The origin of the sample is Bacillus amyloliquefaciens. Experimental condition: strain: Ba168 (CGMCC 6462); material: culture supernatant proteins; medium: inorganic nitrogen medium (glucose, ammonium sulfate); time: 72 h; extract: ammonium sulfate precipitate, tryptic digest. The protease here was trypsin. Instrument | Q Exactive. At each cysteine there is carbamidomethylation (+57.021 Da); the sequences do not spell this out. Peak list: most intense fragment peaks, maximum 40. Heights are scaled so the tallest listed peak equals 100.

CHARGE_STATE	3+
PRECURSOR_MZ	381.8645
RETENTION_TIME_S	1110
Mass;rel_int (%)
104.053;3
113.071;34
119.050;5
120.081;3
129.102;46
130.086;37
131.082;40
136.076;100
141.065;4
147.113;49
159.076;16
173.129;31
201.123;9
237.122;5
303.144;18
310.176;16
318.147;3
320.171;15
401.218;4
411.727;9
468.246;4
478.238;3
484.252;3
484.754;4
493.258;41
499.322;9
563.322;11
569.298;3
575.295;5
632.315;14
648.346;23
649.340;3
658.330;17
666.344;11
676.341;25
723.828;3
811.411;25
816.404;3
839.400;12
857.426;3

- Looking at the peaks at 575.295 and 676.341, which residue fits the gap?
  Gap: 101.046 | Match: threonine (T) | Residue mass: 101.048

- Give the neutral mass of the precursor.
  M = (m/z − 1.00728) × 3 = 1142.572 Da.

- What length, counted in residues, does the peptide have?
  Residues: 10.

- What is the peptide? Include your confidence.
  GTYRPTGTYK (confident)

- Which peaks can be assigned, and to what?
  129.102 is y1-H2O, 130.086 is y1-NH3, 131.082 is a2, 136.076 is immonium Y, 141.065 is b2-H2O, 147.113 is y1, 159.076 is b2, 310.176 is y2, 320.171 is internal YR, 411.727 is y7^2, 468.246 is y4, 478.238 is b4, 484.252 is y8-H2O^2, 493.258 is y8^2, 569.298 is y5, 575.295 is b5, 648.346 is a6, 658.330 is b6-H2O, 666.344 is y6, 676.341 is b6, 816.404 is b8-H2O

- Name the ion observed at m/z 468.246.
  Peak at m/z 468.246, assigned y4: the last 4 residues (GTYK), charge 1+.

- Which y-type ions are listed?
  y1, y2, y4, y5, y6, y7 and y8.